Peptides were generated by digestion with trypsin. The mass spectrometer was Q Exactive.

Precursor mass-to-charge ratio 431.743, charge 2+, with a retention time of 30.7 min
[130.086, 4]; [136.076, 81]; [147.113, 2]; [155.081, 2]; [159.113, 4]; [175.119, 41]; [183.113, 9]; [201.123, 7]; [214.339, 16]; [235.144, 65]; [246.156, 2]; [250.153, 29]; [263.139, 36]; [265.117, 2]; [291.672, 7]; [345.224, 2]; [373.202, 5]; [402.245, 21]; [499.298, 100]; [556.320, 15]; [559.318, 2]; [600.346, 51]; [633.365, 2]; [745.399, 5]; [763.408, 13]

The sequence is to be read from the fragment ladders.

Precursor record: m/z 431.743 | charge 2+ | neutral mass 861.471 Da.

y-ion ladder, read starting at the C-terminus, from H2O plus a proton (19.018):
y1 175.119: +156.101 = R
y2 246.156: +71.037 = A
y3 345.224: +99.068 = V
y4 402.245: +57.021 = G
y5 499.298: +97.053 = P
y6 600.346: +101.048 = T
y7 763.408: +163.062 = Y
MH+ minus the last y ion: 99.07 = V

The peptide matched here is VYTPGVAR; its mass is calculated as 861.471 Da.

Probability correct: 0.99
Fragment annotation: 136.076: immonium Y; 155.081: internal PG; 175.119: y1; 235.144: a2; 246.156: y2; 250.153: y5++; 263.139: b2; 265.117: internal YT; 291.672: y6-H2O++; 345.224: y3; 373.202: y7-H2O++; 402.245: y4; 499.298: y5; 600.346: y6; 745.399: y7-H2O; 763.408: y7